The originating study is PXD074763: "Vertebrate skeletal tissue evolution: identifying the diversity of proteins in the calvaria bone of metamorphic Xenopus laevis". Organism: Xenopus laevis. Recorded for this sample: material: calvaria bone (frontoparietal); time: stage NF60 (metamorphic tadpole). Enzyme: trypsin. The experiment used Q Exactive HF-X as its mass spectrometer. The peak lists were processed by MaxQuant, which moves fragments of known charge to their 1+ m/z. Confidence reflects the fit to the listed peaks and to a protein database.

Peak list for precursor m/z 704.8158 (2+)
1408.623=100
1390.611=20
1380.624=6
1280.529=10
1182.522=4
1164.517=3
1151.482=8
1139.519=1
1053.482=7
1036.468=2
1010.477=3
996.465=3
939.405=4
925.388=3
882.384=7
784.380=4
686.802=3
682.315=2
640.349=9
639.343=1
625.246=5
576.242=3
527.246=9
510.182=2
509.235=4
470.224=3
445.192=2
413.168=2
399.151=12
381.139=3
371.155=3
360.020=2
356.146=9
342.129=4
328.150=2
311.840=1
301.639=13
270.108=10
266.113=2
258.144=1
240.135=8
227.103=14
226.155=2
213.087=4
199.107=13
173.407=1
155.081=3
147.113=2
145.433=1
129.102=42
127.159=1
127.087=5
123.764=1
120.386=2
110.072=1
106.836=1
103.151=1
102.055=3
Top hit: GPDEKPEEGPDE[Dehydrated]K
Probability: 80%
Measured neutral mass: 1407.617 Da
Fragment assignments:
mz,ion
102.06,immonium E
127.09,a(2)
129.10,y(1)-H2O
147.11,y(1)
155.08,b(2)
240.14,y(2)-H2O
258.14,y(2)
270.11,b(3)
342.13,internal-PDE
356.15,y(3)-NH3
371.16,a(4)
381.14,b(4)-H2O
399.15,b(4)
413.17,internal-PEEG
470.22,y(4)
509.24,b(5)-H2O
527.25,b(5)
576.24,b(11)²⁺
625.25,internal-PEEGPD
882.38,b(8)
939.41,b(9)
1010.48,y(9)
1139.52,y(10)
1151.48,b(11)
1408.62,precursor